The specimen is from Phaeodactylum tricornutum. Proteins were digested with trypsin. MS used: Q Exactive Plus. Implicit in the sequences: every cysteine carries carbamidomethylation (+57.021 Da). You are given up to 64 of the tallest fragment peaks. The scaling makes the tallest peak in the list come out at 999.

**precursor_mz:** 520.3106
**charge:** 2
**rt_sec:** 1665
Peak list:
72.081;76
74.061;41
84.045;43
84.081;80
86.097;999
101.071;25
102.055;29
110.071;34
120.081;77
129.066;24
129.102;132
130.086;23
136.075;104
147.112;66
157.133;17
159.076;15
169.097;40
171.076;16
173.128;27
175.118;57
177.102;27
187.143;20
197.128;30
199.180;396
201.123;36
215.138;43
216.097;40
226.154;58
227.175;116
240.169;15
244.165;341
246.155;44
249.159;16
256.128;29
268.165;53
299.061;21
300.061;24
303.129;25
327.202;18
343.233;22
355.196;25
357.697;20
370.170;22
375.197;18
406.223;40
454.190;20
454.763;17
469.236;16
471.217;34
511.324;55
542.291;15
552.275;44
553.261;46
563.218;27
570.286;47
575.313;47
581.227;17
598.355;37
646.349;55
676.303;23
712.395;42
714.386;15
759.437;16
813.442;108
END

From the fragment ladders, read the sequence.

The precursor m/z of 520.3106 at charge 2+ translates to a neutral mass of 1038.607 Da.

Stepping through the y ions from the C-terminus, beginning from water plus a proton (19.018):
y1 147.112: +128.094 = K
y2 244.165: +97.053 = P
y3 343.233: +99.068 = V
y5 511.324: +168.091 = perhaps A + P (order unknown)
y6 598.355: +87.031 = S
y7 712.395: +114.040 = N
y8 813.442: +101.047 = T
Interval from the last y ion to the full peptide (MH+): 226.17 = perhaps L/I + L/I

From these steps alone: {226.17}TNS{168.091}VPK.

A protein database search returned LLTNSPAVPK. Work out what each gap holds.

LL accounts for the 226.17 gap (calc. 226.168).
PA accounts for the 168.091 gap (calc. 168.090).
Its calculated mass is 1038.607 Da, and the precursor gives 1038.607.

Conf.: almost certain
What each peak is: 72.081 (immonium V), 74.061 (immonium T), 84.081 (immonium K-NH3), 86.097 (immonium L/I), 129.102 (y1-H2O), 130.086 (y1-NH3), 147.112 (y1), 169.097 (internal-PA), 187.143 (internal-LT-CO), 197.128 (internal-VP), 199.180 (a2), 215.138 (internal-LT), 216.097 (internal-TN), 226.154 (y2-H2O), 227.175 (b2), 244.165 (y2), 256.128 (internal-SPA), 268.165 (internal-PAV), 303.129 (internal-TNS), 343.233 (y3), 355.196 (internal-SPAV), 370.170 (internal-NSPA), 454.763 (y9-H2O^2+), 511.324 (y5), 598.355 (y6), 712.395 (y7), 813.442 (y8)